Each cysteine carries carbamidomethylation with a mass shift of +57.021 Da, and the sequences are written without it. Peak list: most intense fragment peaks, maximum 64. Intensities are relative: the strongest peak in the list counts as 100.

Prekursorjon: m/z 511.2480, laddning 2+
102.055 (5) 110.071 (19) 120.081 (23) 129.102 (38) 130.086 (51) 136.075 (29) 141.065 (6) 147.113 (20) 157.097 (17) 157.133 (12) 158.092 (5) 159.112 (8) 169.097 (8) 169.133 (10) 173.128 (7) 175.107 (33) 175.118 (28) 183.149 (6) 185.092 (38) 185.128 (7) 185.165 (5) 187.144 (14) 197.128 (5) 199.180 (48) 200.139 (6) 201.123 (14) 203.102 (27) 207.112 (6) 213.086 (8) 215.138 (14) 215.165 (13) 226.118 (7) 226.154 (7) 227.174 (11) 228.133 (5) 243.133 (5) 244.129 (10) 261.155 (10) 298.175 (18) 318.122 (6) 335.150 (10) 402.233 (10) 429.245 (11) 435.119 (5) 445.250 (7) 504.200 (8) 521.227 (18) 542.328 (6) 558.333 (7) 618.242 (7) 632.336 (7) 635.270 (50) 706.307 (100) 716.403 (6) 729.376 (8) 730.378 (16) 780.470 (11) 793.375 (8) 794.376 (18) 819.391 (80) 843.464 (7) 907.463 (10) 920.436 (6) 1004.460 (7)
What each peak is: 157.13 is int. LA-CO | 158.09 is y1-NH3 | 175.11 is a2 | 175.12 is y1 | 185.09 is b2-H2O | 185.13 is int. LA | 187.14 is int. TL-CO | 197.13 is int. TL-H2O | 203.10 is b2 | 215.14 is int. TL | 298.18 is b3-H2O | 318.12 is y2-NH3 | 335.15 is y2 | 504.20 is y3-NH3 | 521.23 is y3 | 618.24 is y4-NH3 | 635.27 is y4 | 706.31 is y5 | 819.39 is y6 | 920.44 is y7
Possible identities: {"TTLANWCR": 0.99}
Modified residues: only the fixed ones | Calculated monoisotopic mass: 1020.4811 Da | Precursor error: +0.3 ppm | Matched intensity: 47% | Cleavages seen: 7 of 7 | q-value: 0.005 | Measured neutral mass: 1020.481 Da | Termini: one end was not made by the enzyme

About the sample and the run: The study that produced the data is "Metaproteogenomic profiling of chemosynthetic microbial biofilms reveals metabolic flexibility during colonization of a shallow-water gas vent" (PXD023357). Protease: trypsin.